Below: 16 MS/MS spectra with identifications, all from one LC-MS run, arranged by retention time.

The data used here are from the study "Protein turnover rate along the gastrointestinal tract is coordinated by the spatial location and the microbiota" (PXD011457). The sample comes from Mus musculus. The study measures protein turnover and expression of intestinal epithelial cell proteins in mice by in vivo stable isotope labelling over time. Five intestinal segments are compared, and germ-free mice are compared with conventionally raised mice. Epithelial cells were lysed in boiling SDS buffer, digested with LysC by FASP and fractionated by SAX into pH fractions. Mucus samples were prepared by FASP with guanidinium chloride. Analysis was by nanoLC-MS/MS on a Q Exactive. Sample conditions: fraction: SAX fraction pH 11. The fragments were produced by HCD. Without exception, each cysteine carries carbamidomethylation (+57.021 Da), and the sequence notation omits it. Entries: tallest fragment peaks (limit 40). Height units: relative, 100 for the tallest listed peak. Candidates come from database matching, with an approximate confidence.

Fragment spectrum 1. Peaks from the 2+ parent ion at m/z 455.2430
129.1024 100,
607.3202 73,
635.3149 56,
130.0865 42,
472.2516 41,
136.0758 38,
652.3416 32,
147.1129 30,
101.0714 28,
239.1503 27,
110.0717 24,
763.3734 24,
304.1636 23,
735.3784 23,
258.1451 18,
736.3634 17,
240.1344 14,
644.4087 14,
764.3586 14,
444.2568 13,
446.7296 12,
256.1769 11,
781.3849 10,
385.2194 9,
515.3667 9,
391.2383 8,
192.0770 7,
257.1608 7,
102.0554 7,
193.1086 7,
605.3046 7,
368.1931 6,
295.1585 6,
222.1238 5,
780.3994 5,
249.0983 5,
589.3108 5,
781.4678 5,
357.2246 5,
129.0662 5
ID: VRESYQK
Confidence: 0.98
Calculated mass: 908.4716 Da
Explained intensity: 72%
Protein: NAD(P) transhydrogenase, mitochondrial (Nnt, Q61941)
Precursor neutral mass: 908.471 Da
Order not shown by the fragments: V1-R2
Explained peaks: 101.0714 [immonium Q] | 102.0554 [immonium E] | 129.1024 [y1-18] | 130.0865 [y1-17] | 136.0758 [immonium Y] | 147.1129 [y1] | 239.1503 [b2-17] | 256.1769 [b2] | 257.1608 [y2-18] | 258.1451 [y2-17] | 357.2246 [a3] | 368.1931 [b3-17] | 385.2194 [b3] | 444.2568 [a4] | 446.7296 [parent-17^2] | 472.2516 [b4] | 607.3202 [a5] | 635.3149 [b5] | 735.3784 [a6] | 763.3734 [b6]

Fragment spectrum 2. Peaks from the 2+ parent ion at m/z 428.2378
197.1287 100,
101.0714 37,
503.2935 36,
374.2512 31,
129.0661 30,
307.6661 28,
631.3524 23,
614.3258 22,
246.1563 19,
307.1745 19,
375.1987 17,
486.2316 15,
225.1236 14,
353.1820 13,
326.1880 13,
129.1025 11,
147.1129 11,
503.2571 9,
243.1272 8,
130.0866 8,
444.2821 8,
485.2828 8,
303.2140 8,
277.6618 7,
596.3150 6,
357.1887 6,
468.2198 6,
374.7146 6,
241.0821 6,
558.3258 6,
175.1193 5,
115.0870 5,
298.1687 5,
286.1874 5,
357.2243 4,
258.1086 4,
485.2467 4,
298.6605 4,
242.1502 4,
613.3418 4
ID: (pyro)-QIQEARK
Confidence: 0.99
Calculated mass: 854.4610 Da
Explained intensity: 70%
Precursor neutral mass: 854.461 Da
Order not shown by the fragments: Q1-I2
Explained peaks: 101.0714 [immonium Q] | 129.1025 [y1-18] | 130.0866 [y1-17] | 147.1129 [y1] | 197.1287 [a2] | 225.1236 [b2] | 242.1502 [internal-IQ] | 258.1086 [internal-QE] | 286.1874 [y2-17] | 303.2140 [y2] | 307.1745 [y5-18^2] | 307.6661 [y5-17^2] | 353.1820 [b3] | 357.1887 [internal-EAR] | 357.2243 [y3-17] | 374.2512 [y3] | 485.2467 [internal-QEAR] | 485.2828 [y4-18] | 503.2935 [y4] | 613.3418 [y5-18] | 614.3258 [y5-17] | 631.3524 [y5]

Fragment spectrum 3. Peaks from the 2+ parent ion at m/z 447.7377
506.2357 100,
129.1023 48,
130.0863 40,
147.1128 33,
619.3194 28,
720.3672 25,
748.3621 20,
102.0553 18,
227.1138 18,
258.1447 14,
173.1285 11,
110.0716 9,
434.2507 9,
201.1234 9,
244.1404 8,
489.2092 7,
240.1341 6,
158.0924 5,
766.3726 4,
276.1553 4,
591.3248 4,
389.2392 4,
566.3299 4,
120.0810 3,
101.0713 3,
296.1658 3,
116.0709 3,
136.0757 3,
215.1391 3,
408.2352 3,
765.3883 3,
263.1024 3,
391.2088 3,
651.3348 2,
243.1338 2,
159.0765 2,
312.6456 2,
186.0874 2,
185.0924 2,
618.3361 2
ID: SRFDLEK
Confidence: 0.99
Calculated mass: 893.4607 Da
Explained intensity: 82%
Protein: Calcium uniporter protein, mitochondrial (Mcu, Q3UMR5)
Precursor neutral mass: 893.461 Da
Order not shown by the fragments: S1-R2
Explained peaks: 102.0553 [immonium E] | 120.0810 [immonium F] | 129.1023 [y1-18] | 130.0863 [y1-17] | 147.1128 [y1] | 215.1391 [internal-LE-28] | 227.1138 [b2-17] | 243.1338 [internal-LE] | 244.1404 [b2] | 258.1447 [y2-18] | 263.1024 [internal-FD] | 276.1553 [y2] | 389.2392 [y3] | 391.2088 [b3] | 489.2092 [b4-17] | 506.2357 [b4] | 591.3248 [a5] | 619.3194 [b5] | 651.3348 [y5] | 720.3672 [a6] | 748.3621 [b6]

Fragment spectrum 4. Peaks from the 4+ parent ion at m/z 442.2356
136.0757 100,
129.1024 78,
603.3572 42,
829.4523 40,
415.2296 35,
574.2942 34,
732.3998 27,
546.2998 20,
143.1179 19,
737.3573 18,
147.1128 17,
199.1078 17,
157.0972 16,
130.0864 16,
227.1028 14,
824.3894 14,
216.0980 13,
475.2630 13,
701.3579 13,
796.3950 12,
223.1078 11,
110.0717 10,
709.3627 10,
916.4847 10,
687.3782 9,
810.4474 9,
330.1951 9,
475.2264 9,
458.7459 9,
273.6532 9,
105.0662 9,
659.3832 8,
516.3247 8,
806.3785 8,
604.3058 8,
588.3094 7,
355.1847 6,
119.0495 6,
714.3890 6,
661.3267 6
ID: IGSRSSVYSPESNVRK
Confidence: 0.99
Calculated mass: 1764.9119 Da
Explained intensity: 64%
Protein: Inositol hexakisphosphate and diphosphoinositol-pentakisphosphate kinase 2 (Ppip5k2, Q6ZQB6)
Precursor neutral mass: 1764.913 Da
Order not shown by the fragments: I1-S6, N13-R15
Explained peaks: 129.1024 [y1-18] | 130.0864 [y1-17] | 136.0757 [immonium Y] | 143.1179 [a2] | 147.1128 [y1] | 199.1078 [internal-PE-28] | 227.1028 [internal-PE] | 415.2296 [y7^2] | 458.7459 [y8^2] | 516.3247 [y4] | 588.3094 [b6] | 603.3572 [y5] | 659.3832 [a7] | 687.3782 [b7] | 714.3890 [y6-18] | 732.3998 [y6] | 829.4523 [y7] | 916.4847 [y8]

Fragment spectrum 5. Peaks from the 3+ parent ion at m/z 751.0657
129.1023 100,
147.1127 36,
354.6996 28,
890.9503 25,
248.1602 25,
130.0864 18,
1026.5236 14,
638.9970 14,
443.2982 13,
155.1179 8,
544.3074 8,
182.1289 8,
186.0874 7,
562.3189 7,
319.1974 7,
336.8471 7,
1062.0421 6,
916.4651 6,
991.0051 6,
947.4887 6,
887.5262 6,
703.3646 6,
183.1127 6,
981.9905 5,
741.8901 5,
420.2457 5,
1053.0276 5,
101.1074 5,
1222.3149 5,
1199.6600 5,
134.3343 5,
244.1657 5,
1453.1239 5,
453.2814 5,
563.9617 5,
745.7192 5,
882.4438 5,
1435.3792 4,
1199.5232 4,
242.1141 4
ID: KAASLGSSQPSRPHVGEAATATK
Confidence: 0.90
Calculated mass: 2250.1717 Da
Explained intensity: 69%
Protein: Calpastatin (Cast, P51125)
Precursor neutral mass: 2250.175 Da
Order not shown by the fragments: G6-E17
Explained peaks: 101.1074 [a1] | 129.1023 [y1-18] | 130.0864 [y1-17] | 147.1127 [y1] | 182.1289 [b2-18] | 183.1127 [b2-17] | 248.1602 [y2] | 319.1974 [y3] | 420.2457 [y4] | 453.2814 [b5-18] | 544.3074 [y6-18] | 562.3189 [y6] | 882.4438 [y18-17^2] | 890.9503 [y18^2] | 916.4651 [b19^2] | 947.4887 [y19^2] | 981.9905 [y20-18^2] | 991.0051 [y20^2] | 1026.5236 [y21^2] | 1053.0276 [b22^2] | 1062.0421 [y22^2]

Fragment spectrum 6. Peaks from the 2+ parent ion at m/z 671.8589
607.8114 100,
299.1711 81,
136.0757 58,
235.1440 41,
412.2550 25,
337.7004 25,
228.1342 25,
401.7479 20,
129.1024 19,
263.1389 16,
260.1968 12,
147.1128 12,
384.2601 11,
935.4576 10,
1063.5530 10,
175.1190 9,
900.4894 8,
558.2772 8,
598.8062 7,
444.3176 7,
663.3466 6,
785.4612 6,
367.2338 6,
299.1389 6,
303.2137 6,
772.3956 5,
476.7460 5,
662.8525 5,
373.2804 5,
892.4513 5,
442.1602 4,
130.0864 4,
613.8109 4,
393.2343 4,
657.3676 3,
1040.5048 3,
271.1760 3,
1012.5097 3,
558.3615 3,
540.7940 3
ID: VYYDLTRERK
Confidence: 0.90
Calculated mass: 1341.7041 Da
Explained intensity: 40%
Protein: 2-oxoglutarate dehydrogenase complex component E1 (Ogdh, Q60597)
Precursor neutral mass: 1341.703 Da
Order not shown by the fragments: V1-Y2, Y3-D4, L5-E8
Explained peaks: 129.1024 [y1-18] | 130.0864 [y1-17] | 136.0757 [immonium Y] | 147.1128 [y1] | 235.1440 [a2] | 263.1389 [b2] | 303.2137 [y2] | 393.2343 [y6-17^2] | 401.7479 [y6^2] | 442.1602 [internal-YYD] | 540.7940 [y8^2] | 598.8062 [b9^2] | 613.8109 [y9-17^2] | 662.8525 [parent-18^2] | 663.3466 [parent-17^2] | 785.4612 [y6-17] | 900.4894 [y7-17] | 1012.5097 [a8] | 1040.5048 [b8] | 1063.5530 [y8-17]

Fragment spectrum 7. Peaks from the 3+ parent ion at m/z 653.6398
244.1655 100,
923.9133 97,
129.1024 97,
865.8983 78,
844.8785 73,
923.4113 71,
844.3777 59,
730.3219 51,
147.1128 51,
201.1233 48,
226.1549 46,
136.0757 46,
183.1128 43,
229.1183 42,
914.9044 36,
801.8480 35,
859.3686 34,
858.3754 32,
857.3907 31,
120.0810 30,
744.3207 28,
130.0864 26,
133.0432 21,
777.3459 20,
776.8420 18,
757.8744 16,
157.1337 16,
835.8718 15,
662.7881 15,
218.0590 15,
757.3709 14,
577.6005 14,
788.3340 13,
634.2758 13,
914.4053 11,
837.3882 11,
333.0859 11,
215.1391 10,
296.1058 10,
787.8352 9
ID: LDGCFSSSRERAEGYPK
Confidence: 0.90
Calculated mass: 1957.8952 Da
Explained intensity: 70%
Protein: Alpha-N-acetylgalactosaminidase (Naga, Q9QWR8)
Precursor neutral mass: 1957.898 Da
Order not shown by the fragments: F5-G14
Explained peaks: 120.0810 [immonium F] | 129.1024 [y1-18] | 130.0864 [y1-17] | 133.0432 [immonium C(cam)] | 136.0757 [immonium Y] | 147.1128 [y1] | 201.1233 [a2] | 218.0590 [internal-GC] | 226.1549 [y2-18] | 229.1183 [b2] | 244.1655 [y2] | 333.0859 [internal-DGC] | 577.6005 [y15^3] | 757.3709 [y13^2] | 757.8744 [y13^2 iso1] | 776.8420 [b14^2] | 777.3459 [b14^2 iso1] | 837.3882 [y14^2] | 857.3907 [y15-17^2] | 858.3754 [b15^2] | 865.8983 [y15^2] | 914.4053 [y16-18^2] | 914.9044 [y16-17^2] | 923.4113 [y16^2] | 923.9133 [y16^2 iso1]

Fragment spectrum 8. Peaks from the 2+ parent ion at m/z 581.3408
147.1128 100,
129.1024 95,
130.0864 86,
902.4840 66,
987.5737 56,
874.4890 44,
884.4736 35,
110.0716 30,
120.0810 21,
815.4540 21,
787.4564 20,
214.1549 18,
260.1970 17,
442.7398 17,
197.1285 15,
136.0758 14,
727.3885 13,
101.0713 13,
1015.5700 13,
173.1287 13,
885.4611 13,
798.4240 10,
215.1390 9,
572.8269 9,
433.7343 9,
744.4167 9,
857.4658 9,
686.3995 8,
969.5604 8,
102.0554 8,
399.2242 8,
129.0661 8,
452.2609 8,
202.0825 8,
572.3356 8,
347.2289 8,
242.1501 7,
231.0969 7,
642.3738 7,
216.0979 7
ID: QLARFAGASIK
Confidence: 0.99
Calculated mass: 1160.6666 Da
Explained intensity: 83%
Protein: Insulin-like growth factor 2 mRNA-binding protein 2 (Igf2bp2, Q5SF07)
Precursor neutral mass: 1160.667 Da
Order not shown by the fragments: Q1-L2, A3-G7
Explained peaks: 101.0713 [a1] | 120.0810 [immonium F] | 129.0661 [internal-AG] | 129.1024 [y1-18] | 130.0864 [y1-17] | 147.1128 [y1] | 214.1549 [a2] | 216.0979 [internal-GAS] | 242.1501 [b2] | 260.1970 [y2] | 347.2289 [y3] | 399.2242 [b8-18^2] | 442.7398 [b9-18^2] | 452.2609 [b4-17] | 572.3356 [parent-18^2] | 572.8269 [parent-17^2] | 727.3885 [b7-17] | 744.4167 [b7] | 787.4564 [a8] | 798.4240 [b8-17] | 815.4540 [b8] | 874.4890 [a9] | 884.4736 [b9-18] | 885.4611 [b9-17] | 902.4840 [b9] | 987.5737 [a10] | 1015.5700 [b10]

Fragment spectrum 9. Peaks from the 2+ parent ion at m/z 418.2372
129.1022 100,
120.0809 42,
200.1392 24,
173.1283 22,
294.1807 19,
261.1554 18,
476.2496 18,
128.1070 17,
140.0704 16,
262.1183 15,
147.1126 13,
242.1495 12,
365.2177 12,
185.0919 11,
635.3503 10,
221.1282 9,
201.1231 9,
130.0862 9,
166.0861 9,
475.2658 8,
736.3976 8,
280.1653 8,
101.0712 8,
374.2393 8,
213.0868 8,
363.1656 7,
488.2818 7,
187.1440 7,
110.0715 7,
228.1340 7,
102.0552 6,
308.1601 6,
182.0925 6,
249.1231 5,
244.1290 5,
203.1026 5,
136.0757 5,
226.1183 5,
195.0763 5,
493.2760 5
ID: VTFNLNK
Confidence: 0.99
Calculated mass: 834.4600 Da
Explained intensity: 53%
Protein: DNA/RNA-binding protein KIN17 (Kin, Q8K339)
Precursor neutral mass: 834.460 Da
Order not shown by the fragments: none
Explained peaks: 120.0809 [immonium F] | 129.1022 [y1-18] | 130.0862 [y1-17] | 147.1126 [y1] | 173.1283 [a2] | 201.1231 [b2] | 244.1290 [y2-17] | 261.1554 [y2] | 363.1656 [internal-TFN] | 374.2393 [y3] | 476.2496 [internal-TFNL] | 488.2818 [y4] | 635.3503 [y5] | 736.3976 [y6]

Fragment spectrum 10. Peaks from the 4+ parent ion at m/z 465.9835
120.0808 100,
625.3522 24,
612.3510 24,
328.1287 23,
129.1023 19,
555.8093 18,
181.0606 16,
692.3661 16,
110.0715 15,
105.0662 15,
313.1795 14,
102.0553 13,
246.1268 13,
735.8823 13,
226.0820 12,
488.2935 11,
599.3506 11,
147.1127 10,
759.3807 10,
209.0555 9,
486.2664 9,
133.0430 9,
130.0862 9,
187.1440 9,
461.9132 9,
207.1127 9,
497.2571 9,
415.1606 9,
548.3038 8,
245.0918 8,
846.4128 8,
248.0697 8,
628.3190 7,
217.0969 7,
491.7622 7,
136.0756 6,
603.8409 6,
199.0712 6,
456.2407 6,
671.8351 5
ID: ENFSCLTRLDHNRAK
Confidence: 0.99
Calculated mass: 1859.9061 Da
Explained intensity: 63%
Protein: Malate dehydrogenase, cytoplasmic (Mdh1, P14152)
Precursor neutral mass: 1859.905 Da
Order not shown by the fragments: E1-F3, T7-D10, N12-A14
Explained peaks: 102.0553 [a1] | 110.0715 [immonium H] | 120.0808 [immonium F] | 129.1023 [y1-18] | 130.0862 [y1-17] | 133.0430 [immonium C(cam)] | 147.1127 [y1] | 226.0820 [b2-18] | 248.0697 [internal-SC] | 313.1795 [y5^2] | 461.9132 [y11^3] | 486.2664 [internal-TRLD] | 488.2935 [y4] | 555.8093 [y9^2] | 603.8409 [y10-17^2] | 612.3510 [y10^2] | 625.3522 [y5] | 692.3661 [y11^2] | 735.8823 [y12^2]

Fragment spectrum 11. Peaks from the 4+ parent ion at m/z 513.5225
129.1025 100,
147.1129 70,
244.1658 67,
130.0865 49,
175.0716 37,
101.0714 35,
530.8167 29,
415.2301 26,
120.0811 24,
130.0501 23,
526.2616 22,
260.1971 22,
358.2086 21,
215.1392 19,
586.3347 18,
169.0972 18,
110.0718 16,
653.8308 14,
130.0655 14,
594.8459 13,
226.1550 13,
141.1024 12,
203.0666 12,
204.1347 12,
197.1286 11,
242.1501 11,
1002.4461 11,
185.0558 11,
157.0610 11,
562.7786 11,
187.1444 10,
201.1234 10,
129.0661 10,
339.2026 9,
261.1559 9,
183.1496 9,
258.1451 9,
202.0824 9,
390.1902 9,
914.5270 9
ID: APIQWEERNVTAIQGPGGK
Confidence: 0.90
Calculated mass: 2050.0596 Da
Explained intensity: 48%
Protein: Isocitrate dehydrogenase [NAD] subunit alpha, mitochondrial (Idh3a, Q9D6R2)
Precursor neutral mass: 2050.061 Da
Order not shown by the fragments: A1-P2, I3-N9, V10-Q14
Explained peaks: 101.0714 [immonium Q] | 129.1025 [y1-18] | 130.0865 [y1-17] | 141.1024 [a2] | 147.1129 [y1] | 169.0972 [b2] | 204.1347 [y2] | 261.1559 [y3] | 339.2026 [internal-PIQ] | 358.2086 [y4] | 415.2301 [y5] | 526.2616 [y6-17] | 562.7786 [b9^2] | 653.8308 [b11-18^2]

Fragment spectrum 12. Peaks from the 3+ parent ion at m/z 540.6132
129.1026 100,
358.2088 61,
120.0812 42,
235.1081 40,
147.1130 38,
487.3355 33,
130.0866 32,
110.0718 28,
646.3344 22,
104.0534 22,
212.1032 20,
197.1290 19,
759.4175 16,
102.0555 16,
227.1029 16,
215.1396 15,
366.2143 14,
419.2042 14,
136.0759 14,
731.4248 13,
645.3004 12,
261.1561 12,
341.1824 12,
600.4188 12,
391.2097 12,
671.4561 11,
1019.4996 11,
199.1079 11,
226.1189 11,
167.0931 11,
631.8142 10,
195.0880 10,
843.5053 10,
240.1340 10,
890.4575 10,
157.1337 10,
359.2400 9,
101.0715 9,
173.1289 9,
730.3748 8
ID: DFIRNLMEKDPNK
Confidence: 0.98
Calculated mass: 1618.8137 Da
Explained intensity: 62%
Protein: Calcium/calmodulin-dependent protein kinase type 1D (Camk1d, Q8BW96)
Precursor neutral mass: 1618.818 Da
Order not shown by the fragments: D1-N5, K9-D10
Explained peaks: 102.0555 [immonium E] | 104.0534 [immonium M] | 120.0812 [immonium F] | 129.1026 [y1-18] | 130.0866 [y1-17] | 147.1130 [y1] | 212.1032 [internal-PN] | 235.1081 [a2] | 261.1561 [y2] | 341.1824 [y3-17] | 358.2088 [y3] | 631.8142 [b10^2] | 646.3344 [b5] | 730.3748 [y6] | 731.4248 [a6] | 759.4175 [b6] | 890.4575 [b7] | 1019.4996 [b8]

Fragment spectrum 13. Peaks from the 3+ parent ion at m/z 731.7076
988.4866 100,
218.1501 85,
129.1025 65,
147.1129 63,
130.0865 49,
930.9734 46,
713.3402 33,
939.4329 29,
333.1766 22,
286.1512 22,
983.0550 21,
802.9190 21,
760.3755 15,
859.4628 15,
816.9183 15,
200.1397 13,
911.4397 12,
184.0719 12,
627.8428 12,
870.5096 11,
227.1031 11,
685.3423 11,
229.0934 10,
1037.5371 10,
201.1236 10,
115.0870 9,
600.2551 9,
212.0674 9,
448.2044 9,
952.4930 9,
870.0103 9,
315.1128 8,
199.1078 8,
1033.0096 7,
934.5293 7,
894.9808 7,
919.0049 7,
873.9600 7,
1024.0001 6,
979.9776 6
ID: (ac)-SRPCGLPEPVRNNLIDDAK
Confidence: 0.99
Calculated mass: 2192.1008 Da
Explained intensity: 81%
Protein: Peroxisomal coenzyme A diphosphatase NUDT7 (Nudt7, Q99P30)
Precursor neutral mass: 2192.101 Da
Order not shown by the fragments: S1-R2, P3-G5, P7-E8, P9-N13
Explained peaks: 129.1025 [y1-18] | 130.0865 [y1-17] | 147.1129 [y1] | 199.1078 [internal-PE-28] | 200.1397 [y2-18] | 201.1236 [y2-17] | 218.1501 [y2] | 227.1031 [internal-PE] | 229.0934 [internal-NN] | 286.1512 [b2] | 315.1128 [internal-PCG] | 333.1766 [y3] | 448.2044 [y4] | 600.2551 [b5] | 627.8428 [y11^2] | 685.3423 [a6] | 713.3402 [b6] | 760.3755 [b13^2] | 816.9183 [b14^2] | 911.4397 [a8] | 930.9734 [b16^2] | 939.4329 [b8] | 979.9776 [b17-17^2] | 988.4866 [b17^2] | 1024.0001 [b18^2]

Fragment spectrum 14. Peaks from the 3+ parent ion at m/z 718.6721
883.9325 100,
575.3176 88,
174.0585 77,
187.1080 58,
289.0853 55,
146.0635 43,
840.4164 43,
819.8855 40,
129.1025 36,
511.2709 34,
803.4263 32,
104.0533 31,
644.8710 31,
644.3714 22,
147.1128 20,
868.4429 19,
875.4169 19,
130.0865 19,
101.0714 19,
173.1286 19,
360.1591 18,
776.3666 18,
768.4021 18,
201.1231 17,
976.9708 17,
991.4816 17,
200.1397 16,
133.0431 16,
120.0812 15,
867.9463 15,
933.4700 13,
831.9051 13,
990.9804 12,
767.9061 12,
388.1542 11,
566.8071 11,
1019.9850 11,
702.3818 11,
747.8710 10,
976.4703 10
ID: (ac)-MDVSGQETDWRSAAFRQK
Confidence: 0.90
Calculated mass: 2152.9960 Da
Explained intensity: 67%
Protein: Mediator of RNA polymerase II transcription subunit 15 (Med15, Q924H2)
Precursor neutral mass: 2152.994 Da
Order not shown by the fragments: G5-Q6, E7-D9, W10-Q17
Explained peaks: 101.0714 [immonium Q] | 104.0533 [immonium M] | 120.0812 [immonium F] | 129.1025 [y1-18] | 130.0865 [y1-17] | 146.0635 [a1] | 147.1128 [y1] | 174.0585 [b1] | 187.1080 [internal-VS] | 289.0853 [b2] | 360.1591 [a3] | 388.1542 [b3] | 566.8071 [y9-17^2] | 575.3176 [y9^2] | 747.8710 [y12^2] | 831.9051 [y14-17^2] | 840.4164 [y14^2] | 875.4169 [y15-17^2] | 883.9325 [y15^2] | 933.4700 [y16^2] | 990.9804 [y17^2] | 991.4816 [y17^2 iso1]

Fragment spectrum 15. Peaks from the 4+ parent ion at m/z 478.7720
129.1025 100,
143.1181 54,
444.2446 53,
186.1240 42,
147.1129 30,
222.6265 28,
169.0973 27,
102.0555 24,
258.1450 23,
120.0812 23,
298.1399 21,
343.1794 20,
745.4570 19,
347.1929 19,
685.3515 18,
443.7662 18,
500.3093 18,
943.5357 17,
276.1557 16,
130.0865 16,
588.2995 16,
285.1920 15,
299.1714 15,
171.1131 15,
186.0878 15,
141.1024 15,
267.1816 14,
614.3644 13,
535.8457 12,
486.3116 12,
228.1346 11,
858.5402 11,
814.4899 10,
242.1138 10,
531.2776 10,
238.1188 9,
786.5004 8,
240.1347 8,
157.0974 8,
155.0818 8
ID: GKVGQFIRLVEPGSPAEK
Confidence: 0.99
Calculated mass: 1911.0578 Da
Explained intensity: 74%
Precursor neutral mass: 1911.059 Da
Order not shown by the fragments: G1-K2, G4-R8, V10-E11
Explained peaks: 102.0555 [immonium E] | 120.0812 [immonium F] | 129.1025 [y1-18] | 130.0865 [y1-17] | 147.1129 [y1] | 155.0818 [internal-PG] | 157.0974 [internal-VG] | 169.0973 [b2-17] | 186.0878 [internal-GQ] | 186.1240 [b2] | 222.6265 [y4^2] | 242.1138 [internal-PGS] | 258.1450 [y2-18] | 267.1816 [b3-18] | 276.1557 [y2] | 285.1920 [b3] | 298.1399 [internal-PAE] | 343.1794 [y7^2] | 347.1929 [y3] | 443.7662 [b8^2] | 444.2446 [y4] | 500.3093 [b9^2] | 531.2776 [y5] | 588.2995 [y6] | 614.3644 [b11^2] | 685.3515 [y7]

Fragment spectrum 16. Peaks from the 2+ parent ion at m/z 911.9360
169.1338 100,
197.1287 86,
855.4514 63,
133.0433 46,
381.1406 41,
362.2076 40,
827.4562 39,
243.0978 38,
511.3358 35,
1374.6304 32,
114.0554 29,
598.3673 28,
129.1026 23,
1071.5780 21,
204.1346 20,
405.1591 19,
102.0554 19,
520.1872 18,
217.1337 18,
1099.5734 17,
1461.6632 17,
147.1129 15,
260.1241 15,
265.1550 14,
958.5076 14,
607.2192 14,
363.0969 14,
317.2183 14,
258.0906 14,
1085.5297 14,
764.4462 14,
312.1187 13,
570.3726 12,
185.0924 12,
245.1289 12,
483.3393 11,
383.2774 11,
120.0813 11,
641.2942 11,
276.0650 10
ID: RLLQSPCPFCDSPVF
Confidence: 0.99
Calculated mass: 1821.8542 Da
Explained intensity: 47%
Protein: General transcription factor 3C polypeptide 4 (Gtf3c4, Q8BMQ2)
Precursor neutral mass: 1821.857 Da
Order not shown by the fragments: R1-L3, P6-C7, P8-F9, C10-D11, V14-F15
Explained peaks: 120.0813 [immonium F] | 133.0433 [immonium C(cam)] | 265.1550 [y2] | 362.2076 [y3] | 363.0969 [internal-CDS] | 383.2774 [b3] | 405.1591 [internal-CPF] | 483.3393 [a4] | 511.3358 [b4] | 520.1872 [internal-PFCD] | 570.3726 [a5] | 598.3673 [b5] | 607.2192 [internal-PFCDS] | 827.4562 [a7] | 855.4514 [b7] | 1071.5780 [a9] | 1099.5734 [b9] | 1374.6304 [b11] | 1461.6632 [b12]